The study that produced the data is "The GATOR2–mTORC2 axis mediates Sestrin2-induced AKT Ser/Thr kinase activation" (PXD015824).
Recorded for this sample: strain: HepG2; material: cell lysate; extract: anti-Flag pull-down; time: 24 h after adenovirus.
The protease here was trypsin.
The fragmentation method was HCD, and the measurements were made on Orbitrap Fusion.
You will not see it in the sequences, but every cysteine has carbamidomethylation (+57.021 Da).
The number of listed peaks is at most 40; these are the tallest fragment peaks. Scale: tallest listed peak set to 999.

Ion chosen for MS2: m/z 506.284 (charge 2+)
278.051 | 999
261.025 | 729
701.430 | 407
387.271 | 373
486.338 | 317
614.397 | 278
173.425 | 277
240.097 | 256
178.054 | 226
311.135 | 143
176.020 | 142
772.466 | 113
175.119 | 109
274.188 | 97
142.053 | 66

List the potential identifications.
[-17.0265]-QQASQVLVR
Estimated confidence: 99%

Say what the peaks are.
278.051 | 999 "unknown"
261.025 | 729 "unknown"
701.430 | 407 "y6"
387.271 | 373 "y3"
486.338 | 317 "y4"
614.397 | 278 "y5"
173.425 | 277 "unknown"
240.097 | 256 "b2"
178.054 | 226 "unknown"
311.135 | 143 "b3"
176.020 | 142 "unknown"
772.466 | 113 "y7"
175.119 | 109 "y1"
274.188 | 97 "y2"
142.053 | 66 "unknown"